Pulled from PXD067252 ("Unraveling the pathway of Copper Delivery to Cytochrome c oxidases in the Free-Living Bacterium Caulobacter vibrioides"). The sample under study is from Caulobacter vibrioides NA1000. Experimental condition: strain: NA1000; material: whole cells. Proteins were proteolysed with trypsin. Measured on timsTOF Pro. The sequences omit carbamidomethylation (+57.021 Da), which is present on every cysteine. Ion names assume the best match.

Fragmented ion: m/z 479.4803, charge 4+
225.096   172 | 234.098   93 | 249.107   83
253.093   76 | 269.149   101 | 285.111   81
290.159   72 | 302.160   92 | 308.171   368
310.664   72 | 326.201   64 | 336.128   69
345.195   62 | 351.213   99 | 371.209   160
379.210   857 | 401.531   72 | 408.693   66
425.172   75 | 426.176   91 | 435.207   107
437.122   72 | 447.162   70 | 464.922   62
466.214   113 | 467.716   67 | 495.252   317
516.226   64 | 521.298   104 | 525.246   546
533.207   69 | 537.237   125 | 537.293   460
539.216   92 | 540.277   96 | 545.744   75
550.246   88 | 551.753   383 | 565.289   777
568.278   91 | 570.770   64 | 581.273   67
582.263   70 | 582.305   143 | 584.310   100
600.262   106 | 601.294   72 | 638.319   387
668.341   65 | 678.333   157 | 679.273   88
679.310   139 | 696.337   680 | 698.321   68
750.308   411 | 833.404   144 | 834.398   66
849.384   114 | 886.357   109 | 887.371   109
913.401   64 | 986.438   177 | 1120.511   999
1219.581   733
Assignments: y3 +HSK 371.21; y5 +PN 582.31; y8 +HGG 833.40; y10(2+) +TD 525.25; y11 +A 1120.51; b3 +HGL 308.17; b4 +A 379.21; b5 +W 565.29; b6 +M 696.34; b11 1219.58; y7-18 678.33; y7-17 679.31; y8-17(2+) 408.69; y9-17(2+) 466.21; y11-18(2+) 551.75; y12-18(2+) 601.29; b3-18 290.16; a4 351.21; a5 537.29; a6 668.34; DH internal 253.09
Likeliest peptide: HGLAWMVATDHGGPNHSK (confident)
PTMs: none; Molecular formula: C83H123N27O24S; Calculated monoisotopic mass: 1913.8955 Da; Cleavages seen: 10 of 17; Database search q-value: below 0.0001; Protein match: Phosphoesterase (CCNA_01190, A0A0H3C7I9); Position in protein: 106-123; Taxon: Caulobacter vibrioides